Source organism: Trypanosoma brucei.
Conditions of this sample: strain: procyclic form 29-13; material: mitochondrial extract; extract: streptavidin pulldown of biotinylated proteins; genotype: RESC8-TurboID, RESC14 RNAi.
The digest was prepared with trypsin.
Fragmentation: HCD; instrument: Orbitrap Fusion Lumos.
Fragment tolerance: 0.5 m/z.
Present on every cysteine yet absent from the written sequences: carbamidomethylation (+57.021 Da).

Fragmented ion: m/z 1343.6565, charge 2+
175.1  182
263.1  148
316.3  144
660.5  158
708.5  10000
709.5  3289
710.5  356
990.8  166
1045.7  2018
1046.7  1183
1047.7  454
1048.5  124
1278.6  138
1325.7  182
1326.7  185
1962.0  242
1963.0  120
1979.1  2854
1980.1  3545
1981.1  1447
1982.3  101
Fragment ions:
| m/z | ion |
|---|---|
| 175.1 | y1+ |
| 708.5 | y5+ |
| 709.5 | y5+ isotope |
Sequences that fit:
#1 GSSSSNGMQRVVETHFWSLTRYR as its M+1 isotope 35%
#2 none of these 65%
Precursor neutral mass: 2685.298 Da (M+1 peak)